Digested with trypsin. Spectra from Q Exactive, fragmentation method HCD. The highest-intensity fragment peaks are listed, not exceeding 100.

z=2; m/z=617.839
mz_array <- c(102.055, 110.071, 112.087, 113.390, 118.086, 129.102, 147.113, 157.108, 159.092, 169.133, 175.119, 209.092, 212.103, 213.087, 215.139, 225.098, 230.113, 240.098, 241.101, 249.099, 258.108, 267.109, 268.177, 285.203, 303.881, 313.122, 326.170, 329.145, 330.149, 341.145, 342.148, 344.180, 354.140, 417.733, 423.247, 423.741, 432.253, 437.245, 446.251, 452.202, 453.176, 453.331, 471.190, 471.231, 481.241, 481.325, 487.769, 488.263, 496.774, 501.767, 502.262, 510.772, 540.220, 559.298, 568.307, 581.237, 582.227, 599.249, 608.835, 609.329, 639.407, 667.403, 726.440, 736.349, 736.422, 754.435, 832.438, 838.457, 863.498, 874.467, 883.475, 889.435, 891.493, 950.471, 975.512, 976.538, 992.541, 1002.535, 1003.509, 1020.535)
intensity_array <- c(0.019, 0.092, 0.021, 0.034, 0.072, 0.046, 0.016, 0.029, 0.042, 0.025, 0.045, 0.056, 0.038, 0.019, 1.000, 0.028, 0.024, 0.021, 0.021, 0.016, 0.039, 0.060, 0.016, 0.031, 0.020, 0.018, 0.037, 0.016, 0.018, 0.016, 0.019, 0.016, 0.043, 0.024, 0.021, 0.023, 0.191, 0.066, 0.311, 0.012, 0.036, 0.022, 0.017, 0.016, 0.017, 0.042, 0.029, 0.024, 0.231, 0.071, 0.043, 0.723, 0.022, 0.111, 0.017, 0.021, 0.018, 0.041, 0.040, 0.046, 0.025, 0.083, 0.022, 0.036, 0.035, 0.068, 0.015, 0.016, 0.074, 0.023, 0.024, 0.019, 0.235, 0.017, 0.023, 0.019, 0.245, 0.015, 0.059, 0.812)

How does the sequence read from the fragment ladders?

For precursor m/z 617.839 and charge 2+: neutral mass 1233.663 Da.

y ions: C-terminus first, starting mass water plus a proton (19.018):
y1 118.086: +99.068 = V
y2 215.139: +97.053 = P
y3 344.180: +129.041 = E
y4 481.241: +137.061 = H
y? 950.471: +469.230 = a gap of unknown composition
MH+ exceeds the last y ion by 284.20, corresponding to a gap that may be K + R (this step gives no order)

b ions in order from the N-terminus, measured from a proton (1.007):
b2 285.203: +284.196 = a gap that may be K + R (this step gives no order)
b4 481.325: +196.122 = a gap that may be P + V (this step gives no order)
b5 667.403: +186.078 = W
b6 754.435: +87.032 = S
b7 891.493: +137.058 = H
b8 1020.535: +129.042 = E
Last b -> MH+ - H2O (whole peptide): 196.13 = a gap that may be P + V (this step gives no order)

From these steps alone: [gap 284.196][gap 196.122]WSHEPV.

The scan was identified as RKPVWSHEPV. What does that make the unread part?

- RK: calculated 284.196, observed 284.196
- PV: calculated 196.121, observed 196.122
Total: 1233.662 Da calculated, 1233.663 Da from the precursor.

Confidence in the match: 0.99
Fragment ions: 215.139 y2, 1020.535 b8, 510.772 b8++, 446.251 b7++, 992.541 a8, 891.493 b7, 559.298 b9++, 110.071 Imm-H, 667.403 b5, 863.498 a7, 118.086 y1, 501.767 b8-H2O++, 754.435 b6, 437.245 b7-H2O++, 267.109 internal HE, 1003.509 b8-NH3, 609.329 precursor-NH3++, 502.262 b8-NH3++, 354.140 internal SHE, 481.325 b4, 159.092 Imm-W, 608.835 precursor-H2O++, 326.170 y3-H2O, 736.422 b6-H2O, 285.203 b2, 225.098 internal SH, 639.407 a5, 874.467 b7-NH3, 540.220 internal WSHE, 453.331 a4, 726.440 a6, 112.087 Imm-R-NH3, 102.055 Imm-E, 481.241 y4, 950.471 y8, 344.180 y3, 249.099 internal HE-H2O, 268.177 b2-NH3